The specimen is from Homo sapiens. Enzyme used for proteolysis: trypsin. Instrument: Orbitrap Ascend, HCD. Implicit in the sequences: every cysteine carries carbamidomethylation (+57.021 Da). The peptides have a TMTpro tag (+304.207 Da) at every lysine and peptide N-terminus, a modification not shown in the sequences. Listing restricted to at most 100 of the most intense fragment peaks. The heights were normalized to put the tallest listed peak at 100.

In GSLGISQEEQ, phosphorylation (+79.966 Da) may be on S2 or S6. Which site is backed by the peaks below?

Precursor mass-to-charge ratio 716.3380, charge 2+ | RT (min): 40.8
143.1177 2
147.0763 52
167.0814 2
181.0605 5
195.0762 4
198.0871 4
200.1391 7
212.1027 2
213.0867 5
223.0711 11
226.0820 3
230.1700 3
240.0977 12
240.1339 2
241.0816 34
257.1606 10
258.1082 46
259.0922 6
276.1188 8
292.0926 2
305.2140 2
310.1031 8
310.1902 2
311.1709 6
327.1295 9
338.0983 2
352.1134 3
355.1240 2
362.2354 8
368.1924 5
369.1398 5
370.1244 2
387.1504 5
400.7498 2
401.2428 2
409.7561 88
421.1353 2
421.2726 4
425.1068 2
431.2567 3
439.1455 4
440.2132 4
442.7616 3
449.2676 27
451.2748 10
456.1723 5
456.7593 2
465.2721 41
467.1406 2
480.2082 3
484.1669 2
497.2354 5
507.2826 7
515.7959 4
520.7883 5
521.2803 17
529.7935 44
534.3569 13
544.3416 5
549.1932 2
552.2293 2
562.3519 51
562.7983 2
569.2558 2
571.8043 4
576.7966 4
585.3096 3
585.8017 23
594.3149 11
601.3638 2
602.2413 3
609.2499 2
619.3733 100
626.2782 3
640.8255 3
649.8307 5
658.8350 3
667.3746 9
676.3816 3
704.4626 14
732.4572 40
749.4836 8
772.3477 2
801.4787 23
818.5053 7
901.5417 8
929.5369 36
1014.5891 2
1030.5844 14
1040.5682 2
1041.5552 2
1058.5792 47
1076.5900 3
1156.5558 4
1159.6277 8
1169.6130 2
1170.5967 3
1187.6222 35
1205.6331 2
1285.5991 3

The position is S6, as in GSLGIS(ph)QEEQ. A fit to b3 at 562.3519, b4 at 619.3733 and b5 at 732.4572 is obtained with S6 and not with S2.

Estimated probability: 99%
Peak labels: y1 at 147.0763 | y2-H2O at 258.1082 | y2-NH3 at 259.0922 | y2 at 276.1188 | whole tag at 305.2140 | b1 at 362.2354 | y3-H2O at 387.1504 | a2 at 421.2726 | internal S(ph)QE at 425.1068 | b2-H2O at 431.2567 | b2 at 449.2676 | a3 at 534.3569 | b3-H2O at 544.3416 | b3 at 562.3519 | b4-H2O at 601.3638 | y5-H3PO4 at 602.2413 | b4 at 619.3733 | a5 at 704.4626 | b5 at 732.4572 | y7-H3PO4 at 772.3477 | b6-H3PO4 at 801.4787 | b7-H3PO4 at 929.5369 | b8-H3PO4 at 1058.5792 | b8 at 1156.5558 | b9-H3PO4 at 1187.6222 | b9 at 1285.5991